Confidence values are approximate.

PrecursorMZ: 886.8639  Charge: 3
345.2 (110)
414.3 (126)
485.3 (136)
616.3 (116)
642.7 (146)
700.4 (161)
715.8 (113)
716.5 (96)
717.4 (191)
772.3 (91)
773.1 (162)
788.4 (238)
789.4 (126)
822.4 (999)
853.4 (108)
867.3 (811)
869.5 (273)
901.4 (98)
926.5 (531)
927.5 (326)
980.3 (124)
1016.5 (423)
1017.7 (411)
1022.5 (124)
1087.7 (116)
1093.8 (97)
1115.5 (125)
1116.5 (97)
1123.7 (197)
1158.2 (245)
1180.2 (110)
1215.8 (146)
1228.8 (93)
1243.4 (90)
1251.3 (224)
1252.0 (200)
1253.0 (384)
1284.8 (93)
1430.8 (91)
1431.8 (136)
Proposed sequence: [+229.1629]-ALAMTALDVIFK[+229.1629]PELLEGIR
Estimated confidence: very high, 99%
PTMs: a TMT 6/10/11-plex tag on the N-terminus and a TMT 6/10/11-plex tag on K12; Molecular formula: C117[13C]8H210N26[15N]2O32S; Monoisotopic mass: 2657.5596 Da; Matched intensity: 66%; Bond coverage: 13 of 19; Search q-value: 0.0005; Taxon: Homo sapiens
Interpreted peaks: y3 345.2, b2 414.3, b3 485.3, b4 616.3, y6 700.4, y10²⁺ 715.8, b5 717.4, b6 788.4, b6 iso1 789.4, y12²⁺ 822.4, b12²⁺ 867.3, b7 901.4, y8 926.5, y8 iso1 927.5, b14²⁺ 980.3, b8 1016.5, y16²⁺ 1022.5, y17²⁺ 1087.7, b9 1115.5, b9 iso1 1116.5, b17²⁺ 1158.2, y19²⁺ 1180.2, b10 1228.8, y10 1430.8

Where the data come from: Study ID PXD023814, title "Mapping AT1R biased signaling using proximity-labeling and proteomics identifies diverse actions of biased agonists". Organism of origin: Homo sapiens. The sample: material: cells (streptavidin-enriched proximity-labeled proteins); genotype: doxycycline-inducible AT1R-APEX overexpression; extract: biotin-streptavidin enrichment; method: TMT multiplexed labeling, Orbitrap. Digestion was done with trypsin. Fragmentation was done with CID. Expect fragment mass errors of up to 0.5 m/z.